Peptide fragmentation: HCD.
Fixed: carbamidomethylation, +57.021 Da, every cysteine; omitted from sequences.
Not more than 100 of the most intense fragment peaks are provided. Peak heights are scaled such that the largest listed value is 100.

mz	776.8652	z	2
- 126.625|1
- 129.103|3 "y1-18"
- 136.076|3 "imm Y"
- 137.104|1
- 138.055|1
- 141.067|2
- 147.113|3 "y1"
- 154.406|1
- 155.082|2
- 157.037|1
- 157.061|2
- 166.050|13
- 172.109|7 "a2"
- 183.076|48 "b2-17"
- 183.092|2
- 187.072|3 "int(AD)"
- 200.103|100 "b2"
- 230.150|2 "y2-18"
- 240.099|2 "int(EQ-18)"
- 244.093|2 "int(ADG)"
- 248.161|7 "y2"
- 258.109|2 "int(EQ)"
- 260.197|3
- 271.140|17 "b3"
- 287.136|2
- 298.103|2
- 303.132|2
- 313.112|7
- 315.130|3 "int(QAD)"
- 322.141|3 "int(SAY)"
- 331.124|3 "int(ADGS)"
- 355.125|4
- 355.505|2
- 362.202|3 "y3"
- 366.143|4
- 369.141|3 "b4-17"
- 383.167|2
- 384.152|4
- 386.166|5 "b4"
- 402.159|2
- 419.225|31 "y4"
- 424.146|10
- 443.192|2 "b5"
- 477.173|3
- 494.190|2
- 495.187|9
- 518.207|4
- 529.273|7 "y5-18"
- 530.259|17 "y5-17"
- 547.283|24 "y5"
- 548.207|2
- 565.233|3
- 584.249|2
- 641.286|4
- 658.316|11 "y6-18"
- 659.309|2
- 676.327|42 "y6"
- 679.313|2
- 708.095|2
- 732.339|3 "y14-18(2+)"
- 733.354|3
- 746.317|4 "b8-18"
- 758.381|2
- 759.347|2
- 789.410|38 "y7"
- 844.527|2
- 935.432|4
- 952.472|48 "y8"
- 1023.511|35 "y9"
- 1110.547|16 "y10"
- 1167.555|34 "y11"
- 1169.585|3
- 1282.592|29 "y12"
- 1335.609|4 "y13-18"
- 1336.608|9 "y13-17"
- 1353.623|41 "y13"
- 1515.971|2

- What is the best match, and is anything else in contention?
  AQADGSAYIEQGNTK - 0.99